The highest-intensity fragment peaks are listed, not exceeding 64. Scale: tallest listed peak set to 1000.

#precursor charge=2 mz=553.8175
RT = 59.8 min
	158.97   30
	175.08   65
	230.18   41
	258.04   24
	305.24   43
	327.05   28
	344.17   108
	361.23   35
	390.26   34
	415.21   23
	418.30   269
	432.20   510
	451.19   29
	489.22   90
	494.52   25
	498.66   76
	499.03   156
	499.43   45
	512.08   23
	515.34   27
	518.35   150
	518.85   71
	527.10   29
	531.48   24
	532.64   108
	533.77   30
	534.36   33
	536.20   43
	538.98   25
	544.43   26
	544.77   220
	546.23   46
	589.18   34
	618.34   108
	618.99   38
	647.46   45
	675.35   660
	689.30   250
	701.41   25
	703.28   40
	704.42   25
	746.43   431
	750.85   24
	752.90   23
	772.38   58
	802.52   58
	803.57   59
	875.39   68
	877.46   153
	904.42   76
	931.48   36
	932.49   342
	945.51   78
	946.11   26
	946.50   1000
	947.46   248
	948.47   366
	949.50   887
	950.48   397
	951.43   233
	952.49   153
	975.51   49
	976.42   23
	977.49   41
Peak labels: b_4 675.35; y_3 432.20; b_5 746.43; b_6 932.49; b_1 418.30; y_6 689.30; precursor-H2O 2+ 544.77; a_3 518.35; y_5 618.34; y_2-NH3 344.17; b_2 489.22; y_1 175.08; b_3 546.23; y_2 361.23; a_1 390.26; imm(W) 158.97; y_3-NH3 415.21
Best match: [TMTpro]-LAGEAWR, likely
Measured neutral mass: 1105.620 Da

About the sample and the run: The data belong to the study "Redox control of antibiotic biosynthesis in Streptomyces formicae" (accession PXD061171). Taxon: Streptomyces formicae. Sample details: material: whole-cell biomass; medium: SFM agar; time: 5 days growth. Protease for the digest: trypsin. Instrument: Orbitrap Eclipse, CID. Low-resolution MS/MS; allow 0.5 m/z on fragment masses.